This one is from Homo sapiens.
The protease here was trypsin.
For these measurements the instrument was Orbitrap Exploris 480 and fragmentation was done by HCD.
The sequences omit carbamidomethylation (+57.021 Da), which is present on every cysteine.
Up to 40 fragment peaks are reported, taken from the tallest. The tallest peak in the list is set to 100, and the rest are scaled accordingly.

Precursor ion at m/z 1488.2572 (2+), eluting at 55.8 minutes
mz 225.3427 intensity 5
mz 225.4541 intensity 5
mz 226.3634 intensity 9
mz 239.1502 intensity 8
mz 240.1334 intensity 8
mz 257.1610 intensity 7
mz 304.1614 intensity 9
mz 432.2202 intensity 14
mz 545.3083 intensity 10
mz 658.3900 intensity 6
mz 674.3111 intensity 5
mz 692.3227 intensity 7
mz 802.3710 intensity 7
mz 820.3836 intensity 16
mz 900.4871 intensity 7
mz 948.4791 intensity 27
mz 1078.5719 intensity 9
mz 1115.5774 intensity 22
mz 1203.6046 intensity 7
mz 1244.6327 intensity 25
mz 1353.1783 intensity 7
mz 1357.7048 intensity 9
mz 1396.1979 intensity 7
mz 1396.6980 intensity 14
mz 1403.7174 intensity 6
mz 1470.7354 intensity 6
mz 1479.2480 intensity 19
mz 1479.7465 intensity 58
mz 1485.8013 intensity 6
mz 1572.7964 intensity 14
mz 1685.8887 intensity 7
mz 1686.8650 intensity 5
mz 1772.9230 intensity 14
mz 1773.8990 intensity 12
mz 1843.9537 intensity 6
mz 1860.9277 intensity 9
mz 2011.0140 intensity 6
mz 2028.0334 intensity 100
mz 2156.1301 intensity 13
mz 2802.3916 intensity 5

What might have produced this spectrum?
LASSEGFQKPSASLSQLESQNQLLQER
Match probability: 99%

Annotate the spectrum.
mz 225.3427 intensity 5 [n/a]
mz 225.4541 intensity 5 [n/a]
mz 226.3634 intensity 9 [n/a]
mz 239.1502 intensity 8 [n/a]
mz 240.1334 intensity 8 [n/a]
mz 257.1610 intensity 7 [int. QK]
mz 304.1614 intensity 9 [y2+]
mz 432.2202 intensity 14 [y3+]
mz 545.3083 intensity 10 [y4+]
mz 658.3900 intensity 6 [y5+]
mz 674.3111 intensity 5 [b7-H2O+]
mz 692.3227 intensity 7 [b7+]
mz 802.3710 intensity 7 [b8-H2O+]
mz 820.3836 intensity 16 [b8+]
mz 900.4871 intensity 7 [y7+]
mz 948.4791 intensity 27 [b9+]
mz 1078.5719 intensity 9 [y19++]
mz 1115.5774 intensity 22 [y9+]
mz 1203.6046 intensity 7 [b12+]
mz 1244.6327 intensity 25 [y10+]
mz 1353.1783 intensity 7 [n/a]
mz 1357.7048 intensity 9 [y11+]
mz 1396.1979 intensity 7 [y25++]
mz 1396.6980 intensity 14 [y25++ iso1]
mz 1403.7174 intensity 6 [b14+]
mz 1470.7354 intensity 6 [n/a]
mz 1479.2480 intensity 19 [p-H2O++]
mz 1479.7465 intensity 58 [p-NH3++]
mz 1485.8013 intensity 6 [n/a]
mz 1572.7964 intensity 14 [y13+]
mz 1685.8887 intensity 7 [y14+]
mz 1686.8650 intensity 5 [n/a]
mz 1772.9230 intensity 14 [y15+]
mz 1773.8990 intensity 12 [n/a]
mz 1843.9537 intensity 6 [y16+]
mz 1860.9277 intensity 9 [b18+]
mz 2011.0140 intensity 6 [y18-NH3+]
mz 2028.0334 intensity 100 [y18+]
mz 2156.1301 intensity 13 [y19+]
mz 2802.3916 intensity 5 [n/a]

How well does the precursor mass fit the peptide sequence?
Expected m/z 1488.2571; deviation +0.1 ppm.

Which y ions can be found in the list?
y2, y3, y4, y5, y7, y9, y10, y11, y13, y14, y15, y16, y18, y19 and y25.